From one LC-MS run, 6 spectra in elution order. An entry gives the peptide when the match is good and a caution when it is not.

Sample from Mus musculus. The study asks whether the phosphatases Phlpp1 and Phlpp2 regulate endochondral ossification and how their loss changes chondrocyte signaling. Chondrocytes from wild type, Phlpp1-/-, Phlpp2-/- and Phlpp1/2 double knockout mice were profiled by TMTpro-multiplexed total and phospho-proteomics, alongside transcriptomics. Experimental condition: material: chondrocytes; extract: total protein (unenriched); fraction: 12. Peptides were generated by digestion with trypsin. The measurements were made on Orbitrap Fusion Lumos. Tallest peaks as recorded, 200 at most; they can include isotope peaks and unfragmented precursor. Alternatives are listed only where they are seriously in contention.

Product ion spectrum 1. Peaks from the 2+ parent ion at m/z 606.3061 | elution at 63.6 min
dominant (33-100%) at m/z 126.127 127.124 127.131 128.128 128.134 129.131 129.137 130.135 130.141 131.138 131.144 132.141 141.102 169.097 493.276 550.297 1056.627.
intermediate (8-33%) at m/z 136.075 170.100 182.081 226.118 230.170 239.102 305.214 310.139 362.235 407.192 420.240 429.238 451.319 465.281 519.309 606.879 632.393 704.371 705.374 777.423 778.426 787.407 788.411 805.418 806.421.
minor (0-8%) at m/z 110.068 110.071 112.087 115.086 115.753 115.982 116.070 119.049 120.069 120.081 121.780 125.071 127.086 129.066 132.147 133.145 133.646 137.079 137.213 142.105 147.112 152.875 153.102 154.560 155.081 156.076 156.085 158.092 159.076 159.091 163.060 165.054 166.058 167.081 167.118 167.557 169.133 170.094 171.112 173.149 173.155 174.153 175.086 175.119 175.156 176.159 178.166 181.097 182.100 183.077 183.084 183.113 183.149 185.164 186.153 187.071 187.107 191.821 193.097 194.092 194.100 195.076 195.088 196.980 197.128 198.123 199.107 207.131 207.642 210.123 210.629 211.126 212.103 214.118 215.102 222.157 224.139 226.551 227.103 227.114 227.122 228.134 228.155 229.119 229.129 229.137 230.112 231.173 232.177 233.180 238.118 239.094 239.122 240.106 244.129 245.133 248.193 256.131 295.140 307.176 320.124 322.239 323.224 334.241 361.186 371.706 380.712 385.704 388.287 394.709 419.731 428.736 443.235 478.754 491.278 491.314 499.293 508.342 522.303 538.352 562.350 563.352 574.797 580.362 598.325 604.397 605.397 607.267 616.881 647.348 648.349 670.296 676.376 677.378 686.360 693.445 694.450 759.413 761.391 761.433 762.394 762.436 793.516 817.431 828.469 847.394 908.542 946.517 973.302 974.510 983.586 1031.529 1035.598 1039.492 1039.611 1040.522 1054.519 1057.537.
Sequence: [+304.2071]-GMGPGTPAGY 0.99
Precursor mass error: -0.0 ppm
Ion assignments: 126.127 tag reporter, 127.124 tag reporter, 127.131 tag reporter, 128.128 tag reporter, 128.134 tag reporter, 129.131 tag reporter, 129.137 tag reporter, 130.135 tag reporter, 130.141 tag reporter, 131.138 tag reporter, 131.144 tag reporter, 132.141 tag reporter, 132.147 tag reporter, 133.145 tag reporter, 136.075 imm(Y), 137.079 imm(Y) 13C, 182.081 y1+, 183.084 y1+ 13C, 212.103 int GPG, 226.118 int PAG, 238.118 int PGT-H2O, 239.102 y2+, 239.122 int PGT-H2O 13C, 240.106 y2+ 13C, 256.131 int PGT, 305.214 cleaved tag, 310.139 y3+, 334.241 a1+, 362.235 b1+, 407.192 y4+, 465.281 a2+, 493.276 b2+, 522.303 a3+, 550.297 b3+, 647.348 b4+, 648.349 b4+ 13C, 676.376 a5+, 686.360 b5-H2O+, 704.371 b5+, 777.423 a6+, 787.407 b6-H2O+, 805.418 b6+

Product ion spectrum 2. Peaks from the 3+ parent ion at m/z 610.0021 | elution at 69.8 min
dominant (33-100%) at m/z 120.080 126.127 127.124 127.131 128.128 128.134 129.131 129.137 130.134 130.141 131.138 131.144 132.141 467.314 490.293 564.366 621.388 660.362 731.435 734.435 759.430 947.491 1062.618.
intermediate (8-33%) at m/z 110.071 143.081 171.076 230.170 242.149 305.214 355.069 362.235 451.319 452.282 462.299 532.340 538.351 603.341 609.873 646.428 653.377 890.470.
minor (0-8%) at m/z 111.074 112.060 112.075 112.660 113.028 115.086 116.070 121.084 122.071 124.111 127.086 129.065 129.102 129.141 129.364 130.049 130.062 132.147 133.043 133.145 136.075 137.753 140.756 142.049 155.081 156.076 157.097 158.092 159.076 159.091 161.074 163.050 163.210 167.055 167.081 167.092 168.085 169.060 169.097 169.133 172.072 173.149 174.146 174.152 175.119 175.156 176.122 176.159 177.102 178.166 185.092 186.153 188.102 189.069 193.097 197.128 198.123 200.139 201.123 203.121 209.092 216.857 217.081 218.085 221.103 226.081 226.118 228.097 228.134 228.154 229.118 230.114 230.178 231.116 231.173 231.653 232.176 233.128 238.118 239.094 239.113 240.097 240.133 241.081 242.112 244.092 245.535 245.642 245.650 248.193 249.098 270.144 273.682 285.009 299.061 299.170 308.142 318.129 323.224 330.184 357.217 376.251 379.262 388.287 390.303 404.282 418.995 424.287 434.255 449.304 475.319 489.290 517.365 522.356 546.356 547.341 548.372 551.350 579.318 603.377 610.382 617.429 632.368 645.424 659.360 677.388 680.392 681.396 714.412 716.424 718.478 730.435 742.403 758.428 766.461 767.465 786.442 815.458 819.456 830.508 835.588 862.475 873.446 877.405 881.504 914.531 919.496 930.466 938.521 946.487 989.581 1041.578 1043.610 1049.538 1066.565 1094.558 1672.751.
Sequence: [+304.2071]-GQP[+15.9949]GVMGFP[+15.9949]GP[+15.9949]K[+304.2071] 0.75
Ion assignments: 120.080 imm(F), 121.084 imm(F) 13C, 126.127 tag reporter, 127.124 tag reporter, 127.131 tag reporter, 128.128 tag reporter, 128.134 tag reporter, 129.102 int GV-CO, 129.131 tag reporter, 129.137 tag reporter, 129.141 tag reporter, 130.134 tag reporter, 130.141 tag reporter, 131.138 tag reporter, 131.144 tag reporter, 132.141 tag reporter, 132.147 tag reporter, 133.145 tag reporter, 143.081 int P[+15.9949]G-CO, 157.097 int GV, 161.074 int MG-CO, 171.076 int P[+15.9949]G, 189.069 int MG, 203.121 int VM-CO, 231.116 int VM, 242.112 int QP[+15.9949], 270.144 int P[+15.9949]GV, 305.214 cleaved tag, 362.235 b1+, 451.319 y1+, 462.299 a2+, 490.293 b2+, 546.356 y2-H2O+, 547.341 y2-NH3+, 564.366 y2+, 603.341 b3+, 603.377 y3-H2O+, 621.388 y3+, 632.368 a4+, 660.362 b4+, 716.424 y4-H2O+, 731.435 a5+, 734.435 y4+, 742.403 b5-NH3+, 759.430 b5+, 862.475 a6+, 873.446 b6-NH3+, 881.504 y5+, 890.470 b6+, 919.496 a7+, 930.466 b7-NH3+, 938.521 y6+, 947.491 b7+, 1066.565 a8+, 1094.558 b8+

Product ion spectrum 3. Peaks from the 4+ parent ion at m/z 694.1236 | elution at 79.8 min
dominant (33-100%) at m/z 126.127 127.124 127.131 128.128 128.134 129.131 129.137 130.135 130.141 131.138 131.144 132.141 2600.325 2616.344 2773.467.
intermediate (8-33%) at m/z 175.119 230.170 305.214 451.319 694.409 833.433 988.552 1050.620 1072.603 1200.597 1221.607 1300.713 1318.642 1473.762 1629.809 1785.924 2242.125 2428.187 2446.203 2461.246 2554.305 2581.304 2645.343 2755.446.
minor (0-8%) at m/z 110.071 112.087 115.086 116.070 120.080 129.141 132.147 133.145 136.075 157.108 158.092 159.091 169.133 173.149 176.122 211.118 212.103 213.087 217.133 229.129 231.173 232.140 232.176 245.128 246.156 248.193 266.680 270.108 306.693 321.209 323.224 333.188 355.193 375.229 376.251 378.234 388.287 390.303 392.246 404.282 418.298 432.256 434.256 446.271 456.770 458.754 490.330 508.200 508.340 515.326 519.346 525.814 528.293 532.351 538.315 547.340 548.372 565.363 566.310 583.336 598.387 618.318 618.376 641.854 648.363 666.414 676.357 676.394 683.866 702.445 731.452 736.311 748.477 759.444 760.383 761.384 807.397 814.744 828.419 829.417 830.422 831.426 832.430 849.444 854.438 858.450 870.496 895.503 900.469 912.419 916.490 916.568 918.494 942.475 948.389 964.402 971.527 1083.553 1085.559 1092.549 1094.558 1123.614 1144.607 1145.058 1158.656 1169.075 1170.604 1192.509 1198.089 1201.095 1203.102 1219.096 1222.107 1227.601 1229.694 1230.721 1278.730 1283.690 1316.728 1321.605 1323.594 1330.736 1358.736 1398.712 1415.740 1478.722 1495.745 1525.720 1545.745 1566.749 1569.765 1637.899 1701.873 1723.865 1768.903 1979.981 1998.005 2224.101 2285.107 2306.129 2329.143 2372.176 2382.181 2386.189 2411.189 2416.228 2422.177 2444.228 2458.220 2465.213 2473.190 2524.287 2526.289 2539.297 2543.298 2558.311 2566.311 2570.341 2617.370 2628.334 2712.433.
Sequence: [+304.2071]-ARPFPDGLAEDIDK[+304.2071]GEVSAR plus a sodium ion in place of a proton (+21.982 Da), site not determined 0.90
Ion assignments: 112.087 imm(R-NH3), 120.080 imm(F), 126.127 tag reporter, 127.124 tag reporter, 127.131 tag reporter, 128.128 tag reporter, 128.134 tag reporter, 129.131 tag reporter, 129.137 tag reporter, 129.141 tag reporter, 130.135 tag reporter, 130.141 tag reporter, 131.138 tag reporter, 131.144 tag reporter, 132.141 tag reporter, 132.147 tag reporter, 133.145 tag reporter, 157.108 y1-H2O+, 158.092 y1-NH3+, 175.119 y1+, 176.122 y1+ 13C, 229.129 y2-NH3+, 246.156 y2+, 266.680 b2++, 270.108 int PDG, 305.214 cleaved tag, 306.693 b3-NH3++, 333.188 y3+, 376.251 b1+, 432.256 y4+, 515.326 b2-NH3+, 525.814 y7++, 532.351 b2+, 618.318 y6+, 759.444 b4-NH3+, 971.527 b6-NH3+, 988.552 b6+, 1050.620 y7+, 1158.656 b8+, 1229.694 b9+, 1278.730 y9+, 1330.736 a10+, 1358.736 b10+, 1398.712 y10-NH3+, 1415.740 y10+, 1478.722 b11-NH3+, 1495.745 b11+, 1723.865 b13+, 1768.903 y14-NH3+, 1785.924 y14+, 1979.981 y16-H2O+, 1998.005 y16+, 2224.101 y18-H2O+, 2242.125 y18+, 2773.467 p+

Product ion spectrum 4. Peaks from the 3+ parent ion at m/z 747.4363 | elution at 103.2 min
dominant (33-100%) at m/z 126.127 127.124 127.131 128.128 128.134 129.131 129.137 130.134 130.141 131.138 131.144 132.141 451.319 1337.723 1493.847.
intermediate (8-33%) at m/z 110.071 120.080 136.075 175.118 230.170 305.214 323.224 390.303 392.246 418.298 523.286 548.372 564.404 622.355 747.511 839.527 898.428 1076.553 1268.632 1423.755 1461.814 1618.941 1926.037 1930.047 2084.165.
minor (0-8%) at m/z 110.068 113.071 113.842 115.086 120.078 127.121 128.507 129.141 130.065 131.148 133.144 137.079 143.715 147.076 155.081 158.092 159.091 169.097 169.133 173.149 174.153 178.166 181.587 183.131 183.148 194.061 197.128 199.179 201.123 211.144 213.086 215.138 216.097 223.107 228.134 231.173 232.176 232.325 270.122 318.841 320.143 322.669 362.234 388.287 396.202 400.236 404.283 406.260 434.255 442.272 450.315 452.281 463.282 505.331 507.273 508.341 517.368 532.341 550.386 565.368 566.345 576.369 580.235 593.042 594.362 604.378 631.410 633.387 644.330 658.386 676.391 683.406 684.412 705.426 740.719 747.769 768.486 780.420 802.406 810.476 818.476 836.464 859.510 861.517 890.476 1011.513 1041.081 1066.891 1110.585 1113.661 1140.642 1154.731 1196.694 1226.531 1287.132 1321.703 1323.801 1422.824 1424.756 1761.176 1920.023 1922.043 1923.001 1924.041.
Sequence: [+304.2071]-SMVPVQVQLDAPVVK[+304.2071] plus a sodium ion in place of a proton (+21.982 Da), site not determined 0.90
Ion assignments: 126.127 tag reporter, 127.121 tag reporter, 127.124 tag reporter, 127.131 tag reporter, 128.128 tag reporter, 128.134 tag reporter, 129.131 tag reporter, 129.137 tag reporter, 129.141 tag reporter, 130.134 tag reporter, 130.141 tag reporter, 131.138 tag reporter, 131.144 tag reporter, 131.148 tag reporter, 132.141 tag reporter, 133.144 tag reporter, 305.214 cleaved tag, 392.246 b1+, 451.319 y1+, 523.286 b2+, 550.386 y2+, 594.362 a3+, 622.355 b3+, 818.476 b5+, 859.510 y13++, 1422.824 y10+, 1423.755 b10+, 1424.756 b10+ 13C, 1618.941 y12+

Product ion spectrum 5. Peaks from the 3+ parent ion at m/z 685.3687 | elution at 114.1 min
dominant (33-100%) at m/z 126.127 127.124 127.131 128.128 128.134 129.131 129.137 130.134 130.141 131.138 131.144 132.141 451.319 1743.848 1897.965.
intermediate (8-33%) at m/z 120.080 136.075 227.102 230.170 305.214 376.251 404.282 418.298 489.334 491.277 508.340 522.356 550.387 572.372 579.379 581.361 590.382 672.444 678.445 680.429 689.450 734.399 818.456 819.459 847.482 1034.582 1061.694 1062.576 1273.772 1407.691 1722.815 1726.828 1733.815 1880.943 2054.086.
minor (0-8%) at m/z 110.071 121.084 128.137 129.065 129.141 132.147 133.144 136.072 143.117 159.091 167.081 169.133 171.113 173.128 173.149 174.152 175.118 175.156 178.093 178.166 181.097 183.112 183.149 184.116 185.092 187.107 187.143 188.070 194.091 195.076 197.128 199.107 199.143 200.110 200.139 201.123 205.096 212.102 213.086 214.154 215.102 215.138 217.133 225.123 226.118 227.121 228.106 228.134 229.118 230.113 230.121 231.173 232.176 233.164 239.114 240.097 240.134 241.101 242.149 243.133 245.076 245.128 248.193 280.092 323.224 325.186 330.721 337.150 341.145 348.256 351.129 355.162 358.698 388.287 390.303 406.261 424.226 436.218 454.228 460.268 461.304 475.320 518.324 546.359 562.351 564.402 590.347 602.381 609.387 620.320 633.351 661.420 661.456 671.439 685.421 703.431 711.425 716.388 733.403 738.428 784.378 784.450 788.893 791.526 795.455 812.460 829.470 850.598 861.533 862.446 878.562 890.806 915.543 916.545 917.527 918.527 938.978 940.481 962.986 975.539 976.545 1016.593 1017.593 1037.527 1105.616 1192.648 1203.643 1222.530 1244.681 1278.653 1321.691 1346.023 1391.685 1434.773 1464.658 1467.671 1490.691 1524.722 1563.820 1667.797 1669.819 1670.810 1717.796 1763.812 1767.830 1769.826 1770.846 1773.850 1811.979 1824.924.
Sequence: [+304.2071]-ADEIESYLENLK[+304.2071] + a sodium ion in place of a proton (+21.982 Da) (site open) 0.40
Ion assignments: 126.127 tag reporter, 127.124 tag reporter, 127.131 tag reporter, 128.128 tag reporter, 128.134 tag reporter, 128.137 tag reporter, 129.131 tag reporter, 129.137 tag reporter, 129.141 tag reporter, 130.134 tag reporter, 130.141 tag reporter, 131.138 tag reporter, 131.144 tag reporter, 132.141 tag reporter, 132.147 tag reporter, 133.144 tag reporter, 136.075 imm(Y), 305.214 cleaved tag, 348.256 a1+, 376.251 b1+, 451.319 y1+, 491.277 b2+, 564.402 y2+, 620.320 b3+, 661.420 y3-NH3+, 678.445 y3+, 733.403 b4+, 829.470 y4+, 862.446 b5+, 1105.616 y6+, 1192.648 y7+, 1321.691 y8+, 1434.773 y9+, 1490.691 b10+, 1563.820 y10+, 2054.086 p+

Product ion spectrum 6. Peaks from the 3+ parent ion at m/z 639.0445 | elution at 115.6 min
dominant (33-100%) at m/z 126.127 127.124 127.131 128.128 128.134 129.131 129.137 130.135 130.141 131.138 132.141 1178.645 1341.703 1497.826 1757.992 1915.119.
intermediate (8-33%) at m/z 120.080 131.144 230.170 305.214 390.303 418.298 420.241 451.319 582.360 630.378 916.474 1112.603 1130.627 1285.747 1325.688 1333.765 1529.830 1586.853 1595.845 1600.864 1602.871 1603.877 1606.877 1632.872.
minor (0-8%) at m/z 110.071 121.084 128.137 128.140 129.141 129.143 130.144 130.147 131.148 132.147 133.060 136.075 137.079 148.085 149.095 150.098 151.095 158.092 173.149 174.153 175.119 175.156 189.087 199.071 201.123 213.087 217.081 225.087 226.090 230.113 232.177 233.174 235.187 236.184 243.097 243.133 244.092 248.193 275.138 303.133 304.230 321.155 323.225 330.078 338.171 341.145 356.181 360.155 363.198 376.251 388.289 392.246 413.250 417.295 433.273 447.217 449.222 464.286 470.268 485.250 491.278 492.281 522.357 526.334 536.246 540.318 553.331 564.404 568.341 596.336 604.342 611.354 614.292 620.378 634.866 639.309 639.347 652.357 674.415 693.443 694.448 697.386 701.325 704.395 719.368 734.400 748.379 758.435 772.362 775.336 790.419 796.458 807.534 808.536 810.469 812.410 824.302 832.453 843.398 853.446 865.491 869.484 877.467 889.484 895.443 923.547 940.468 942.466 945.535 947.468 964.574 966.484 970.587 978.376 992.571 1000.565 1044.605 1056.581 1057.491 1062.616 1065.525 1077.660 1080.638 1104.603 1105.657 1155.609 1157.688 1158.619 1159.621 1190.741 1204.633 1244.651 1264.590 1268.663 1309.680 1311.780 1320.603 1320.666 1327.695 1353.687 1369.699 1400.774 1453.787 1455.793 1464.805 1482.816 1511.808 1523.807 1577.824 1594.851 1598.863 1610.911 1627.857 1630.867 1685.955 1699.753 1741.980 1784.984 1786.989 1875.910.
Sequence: [+304.2071]-IPDQLVILDMK[+304.2071] plus a sodium ion in place of a proton (+21.982 Da), site not determined 0.90
Ion assignments: 126.127 tag reporter, 127.124 tag reporter, 127.131 tag reporter, 128.128 tag reporter, 128.134 tag reporter, 128.137 tag reporter, 128.140 tag reporter, 129.131 tag reporter, 129.137 tag reporter, 129.141 tag reporter, 129.143 tag reporter, 130.135 tag reporter, 130.141 tag reporter, 130.144 tag reporter, 130.147 tag reporter, 131.138 tag reporter, 131.144 tag reporter, 131.148 tag reporter, 132.141 tag reporter, 132.147 tag reporter, 305.214 cleaved tag, 341.145 int PDQ, 390.303 a1+, 418.298 b1+, 451.319 y1+, 582.360 y2+, 630.378 b3+, 634.866 y8-NH3++, 719.368 y3+, 758.435 b4+, 832.453 y4+, 945.535 y5+, 970.587 b6+, 1044.605 y6+, 1157.688 y7+, 1285.747 y8+, 1333.765 b9+, 1400.774 y9+, 1464.805 b10+, 1497.826 y10+, 1915.119 p+